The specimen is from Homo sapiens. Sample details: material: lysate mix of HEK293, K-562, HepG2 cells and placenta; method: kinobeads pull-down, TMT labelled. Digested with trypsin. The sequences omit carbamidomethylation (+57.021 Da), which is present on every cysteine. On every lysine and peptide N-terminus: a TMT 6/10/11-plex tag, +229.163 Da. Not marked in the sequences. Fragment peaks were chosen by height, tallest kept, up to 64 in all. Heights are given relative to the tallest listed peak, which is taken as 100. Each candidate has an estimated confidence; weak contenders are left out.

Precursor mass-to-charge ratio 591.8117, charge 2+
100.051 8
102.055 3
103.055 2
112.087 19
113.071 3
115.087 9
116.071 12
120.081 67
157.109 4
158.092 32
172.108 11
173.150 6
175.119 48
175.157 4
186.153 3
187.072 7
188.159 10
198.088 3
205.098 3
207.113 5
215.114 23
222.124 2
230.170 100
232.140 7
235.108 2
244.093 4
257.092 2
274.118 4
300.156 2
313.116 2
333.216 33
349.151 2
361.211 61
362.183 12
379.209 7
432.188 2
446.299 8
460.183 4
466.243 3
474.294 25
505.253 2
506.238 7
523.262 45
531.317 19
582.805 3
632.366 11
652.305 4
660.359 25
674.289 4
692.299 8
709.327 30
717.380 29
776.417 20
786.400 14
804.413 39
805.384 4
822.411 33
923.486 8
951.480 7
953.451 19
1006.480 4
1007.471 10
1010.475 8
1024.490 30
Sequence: MIGEGSFGR, 0.99
Modifications: only the fixed ones; Molecular formula: C48[13C]4H84N13[15N]O15S; Precursor mass error: +1.9 ppm; Share of listed intensity explained: 83%; Cleavages seen: 8 of 8
Peak assignments: {"y1 +R": 175.119, "y2 +G": 232.140, "y3 +F": 379.209, "y4 +S": 466.243, "y5 +G": 523.262, "y6 +E": 652.305, "y7 +G": 709.327, "y8 +I": 822.411, "b1 +M": 361.211, "b2 +I": 474.294, "b3 +G": 531.317, "b4 +E": 660.359, "b5 +G": 717.380, "b6 +S": 804.413, "b7 +F": 951.480, "y1-H2O": 157.109, "y1-NH3": 158.092, "y2-NH3": 215.114, "y3-NH3": 362.183, "y5-H2O": 505.253, "y5-NH3": 506.238, "y7-NH3": 692.299, "y8-NH3": 805.384, "b6-H2O": 786.400, "a1": 333.216, "a2": 446.299, "a4": 632.366, "a6": 776.417, "a7": 923.486, "prec-H2O++": 582.805, "int. GE": 187.072, "int. FG": 205.098, "int. SF-CO": 207.113, "int. SF": 235.108, "int. GEG": 244.093, "int. IGE": 300.156, "int. GSFG": 349.151, "imm E": 102.055, "imm R-NH3": 112.087, "imm F": 120.081, "cleaved tag": 230.170}